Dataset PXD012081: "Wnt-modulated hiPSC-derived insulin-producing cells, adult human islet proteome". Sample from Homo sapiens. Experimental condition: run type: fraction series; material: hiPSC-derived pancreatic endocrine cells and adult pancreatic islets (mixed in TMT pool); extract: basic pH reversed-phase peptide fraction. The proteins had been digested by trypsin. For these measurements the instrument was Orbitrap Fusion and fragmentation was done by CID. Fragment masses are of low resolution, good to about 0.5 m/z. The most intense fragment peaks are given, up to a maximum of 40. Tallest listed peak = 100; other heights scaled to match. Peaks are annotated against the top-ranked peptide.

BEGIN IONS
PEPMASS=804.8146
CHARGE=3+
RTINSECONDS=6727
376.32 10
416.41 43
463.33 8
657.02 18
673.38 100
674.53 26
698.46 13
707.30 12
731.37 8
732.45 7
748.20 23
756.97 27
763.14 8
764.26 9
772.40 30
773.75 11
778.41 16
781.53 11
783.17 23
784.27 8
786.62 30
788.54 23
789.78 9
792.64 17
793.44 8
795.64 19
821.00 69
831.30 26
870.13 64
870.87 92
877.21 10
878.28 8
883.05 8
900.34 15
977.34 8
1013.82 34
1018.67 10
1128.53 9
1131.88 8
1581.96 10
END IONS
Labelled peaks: 376.32 [y1]; 463.33 [y2]; 673.38 [y4]; 772.40 [y5]; 900.34 [y6]; 763.14 [y12^2]; 1581.96 [y13]; 831.30 [b3]; 416.41 [b3^2]; 657.02 [b8^2]; 707.30 [b9^2]; 756.97 [b10^2]; 821.00 [b11^2]; 870.87 [b12^2]; 698.46 [b2-H2O or b9-H2O^2]; 748.20 [b10-H2O^2 or b10-NH3^2]; 674.53 [y4 iso1]
Proposed sequence: [TMT6plex]-K[TMT6plex]EN[Deamidated]GPVVETVQVPLSK[TMT6plex]
P(correct): 98%
Chemical formula: C100[13C]12H189N22[15N]3O32 | Monoisotopic mass: 2411.4244 Da | Precursor mass error: -1.0 ppm | Share of listed intensity explained: 60% | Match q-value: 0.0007 | Protein match: Polyribonucleotide nucleotidyltransferase 1, mitochondrial (PNPT1, Q8TCS8)